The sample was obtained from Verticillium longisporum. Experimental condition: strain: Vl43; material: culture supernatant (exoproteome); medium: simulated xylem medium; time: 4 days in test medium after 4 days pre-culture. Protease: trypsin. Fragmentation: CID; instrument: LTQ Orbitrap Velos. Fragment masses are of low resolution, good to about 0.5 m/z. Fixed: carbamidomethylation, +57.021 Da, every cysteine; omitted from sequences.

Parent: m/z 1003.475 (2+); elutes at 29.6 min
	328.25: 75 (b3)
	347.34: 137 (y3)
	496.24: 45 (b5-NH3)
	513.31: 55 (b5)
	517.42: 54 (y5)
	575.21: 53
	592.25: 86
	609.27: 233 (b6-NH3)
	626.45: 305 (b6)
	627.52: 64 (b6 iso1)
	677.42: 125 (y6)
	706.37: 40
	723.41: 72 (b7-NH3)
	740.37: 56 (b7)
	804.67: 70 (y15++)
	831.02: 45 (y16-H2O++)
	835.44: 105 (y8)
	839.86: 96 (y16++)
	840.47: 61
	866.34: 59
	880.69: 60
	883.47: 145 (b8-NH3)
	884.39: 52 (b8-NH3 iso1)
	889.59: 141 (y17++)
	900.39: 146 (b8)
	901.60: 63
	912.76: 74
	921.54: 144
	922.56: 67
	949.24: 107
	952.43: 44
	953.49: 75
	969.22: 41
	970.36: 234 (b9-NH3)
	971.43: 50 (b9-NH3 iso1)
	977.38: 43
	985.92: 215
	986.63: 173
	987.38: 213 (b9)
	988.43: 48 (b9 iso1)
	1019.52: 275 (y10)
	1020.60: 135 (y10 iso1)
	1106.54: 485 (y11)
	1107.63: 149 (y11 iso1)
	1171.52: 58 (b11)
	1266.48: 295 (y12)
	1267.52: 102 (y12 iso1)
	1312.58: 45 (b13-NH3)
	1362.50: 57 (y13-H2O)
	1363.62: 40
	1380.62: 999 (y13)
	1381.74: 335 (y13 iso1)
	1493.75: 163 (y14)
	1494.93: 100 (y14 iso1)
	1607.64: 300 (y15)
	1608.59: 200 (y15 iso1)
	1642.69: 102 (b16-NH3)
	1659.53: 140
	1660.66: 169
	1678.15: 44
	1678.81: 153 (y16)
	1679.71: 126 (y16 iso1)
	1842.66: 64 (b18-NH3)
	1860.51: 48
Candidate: NNVANINCSPSGTCGITVK - near certain, 99%
Molecular formula: C80H136N26O30S2 | Cleavages seen: 12 of 18 | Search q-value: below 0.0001 | Stretches of unproven order: P10-S11, G12-T13, G15-I16, T17-K19